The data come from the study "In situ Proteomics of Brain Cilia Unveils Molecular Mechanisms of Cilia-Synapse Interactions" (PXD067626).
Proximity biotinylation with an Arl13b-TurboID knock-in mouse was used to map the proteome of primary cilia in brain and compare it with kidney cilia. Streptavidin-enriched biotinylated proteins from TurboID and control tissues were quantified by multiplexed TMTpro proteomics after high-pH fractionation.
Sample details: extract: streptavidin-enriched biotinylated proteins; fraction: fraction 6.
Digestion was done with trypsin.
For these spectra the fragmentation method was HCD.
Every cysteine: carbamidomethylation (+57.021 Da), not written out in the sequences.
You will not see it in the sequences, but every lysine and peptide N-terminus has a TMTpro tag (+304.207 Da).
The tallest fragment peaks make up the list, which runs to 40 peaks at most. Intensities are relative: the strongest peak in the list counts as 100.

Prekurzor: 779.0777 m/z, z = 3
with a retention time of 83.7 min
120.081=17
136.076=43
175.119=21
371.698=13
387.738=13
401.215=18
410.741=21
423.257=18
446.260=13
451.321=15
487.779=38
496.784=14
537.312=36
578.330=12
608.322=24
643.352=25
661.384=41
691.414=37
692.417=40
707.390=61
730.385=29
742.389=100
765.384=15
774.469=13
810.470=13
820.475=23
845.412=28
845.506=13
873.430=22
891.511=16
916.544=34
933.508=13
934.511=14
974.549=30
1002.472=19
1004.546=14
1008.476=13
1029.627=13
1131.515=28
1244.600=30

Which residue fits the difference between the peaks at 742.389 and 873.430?
The two peaks differ by 131.041; this matches methionine (M), residue mass 131.040.

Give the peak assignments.
y1 +R = 175.119 | y3 +PE = 401.215 | y6 +PPF = 742.389 | y6^2+ = 371.698 | y7 +M = 873.430 | y8 +E = 1002.472 | y9 +E = 1131.515 | y10 +L = 1244.600 | b3 +STD = 608.322 | b4 +V = 707.390 | b5 +L = 820.475 | b6 +A = 891.511 | b7-H2O = 974.549 | F immonium = 120.081

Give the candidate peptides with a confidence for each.
1. STDVLATVLEEMPPFPER - very high, 99%